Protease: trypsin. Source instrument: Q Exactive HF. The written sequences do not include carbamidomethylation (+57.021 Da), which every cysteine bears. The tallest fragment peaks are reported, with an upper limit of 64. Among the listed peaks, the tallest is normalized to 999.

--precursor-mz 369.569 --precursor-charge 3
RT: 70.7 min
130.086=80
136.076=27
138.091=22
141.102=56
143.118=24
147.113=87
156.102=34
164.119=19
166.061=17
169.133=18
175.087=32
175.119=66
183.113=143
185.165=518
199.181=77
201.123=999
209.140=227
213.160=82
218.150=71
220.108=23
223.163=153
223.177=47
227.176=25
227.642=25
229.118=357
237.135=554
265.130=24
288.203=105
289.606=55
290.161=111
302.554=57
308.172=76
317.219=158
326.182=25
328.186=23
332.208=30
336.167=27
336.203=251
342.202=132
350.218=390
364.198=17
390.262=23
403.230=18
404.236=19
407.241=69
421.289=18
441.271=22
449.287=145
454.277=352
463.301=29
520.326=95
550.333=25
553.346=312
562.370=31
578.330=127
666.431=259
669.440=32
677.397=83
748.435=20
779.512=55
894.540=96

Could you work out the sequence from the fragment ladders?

The uncharged mass of the precursor at m/z 369.569 (3+) is 1105.685 Da.

y series, C-terminal end first, starting from the mass of water plus a proton (19.018):
y1 147.113: +128.095 = K
y2 218.150: +71.037 = A
y3 317.219: +99.069 = V
y4 454.277: +137.058 = H
y5 553.346: +99.069 = V
y6 666.431: +113.085 = L/I
y7 779.512: +113.081 = L/I
y8 894.540: +115.028 = D
Beyond the last y ion, up to the whole peptide (MH+): 212.15 = a gap that may be L/I + V (this step gives no order)

b ions in order from the N-terminus, measured from a proton (1.007):
b2 213.160: +212.153 = a gap that may be L/I + V (this step gives no order)
b3 328.186: +115.026 = D
b4 441.271: +113.085 = L/I

Reading, N- to C-terminus: {212.153}DLLVHVAK (unresolved stretches are given as masses). L is written for L/I.

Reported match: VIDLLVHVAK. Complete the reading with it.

212.153 = VI (calculated 212.152)
The whole peptide comes to 1105.686 Da, against 1105.685 measured.

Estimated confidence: high, 99%
Annotated peaks: 130.086 y1-17, 147.113 y1, 185.165 a2, 199.181 internal-LL-28, 201.123 y2-17, 209.140 internal-VH-28, 213.160 b2, 218.150 y2, 227.176 internal-LL, 227.642 y4^2, 229.118 internal-ID, 237.135 internal-VH, 308.172 internal-HVA, 317.219 y3, 328.186 b3, 336.203 internal-VHV, 342.202 internal-IDL, 350.218 internal-LVH, 390.262 y7^2, 407.241 internal-VHVA, 441.271 b4, 449.287 internal-LVHV, 454.277 y4, 463.301 internal-LLVH, 553.346 y5, 666.431 y6, 779.512 y7, 894.540 y8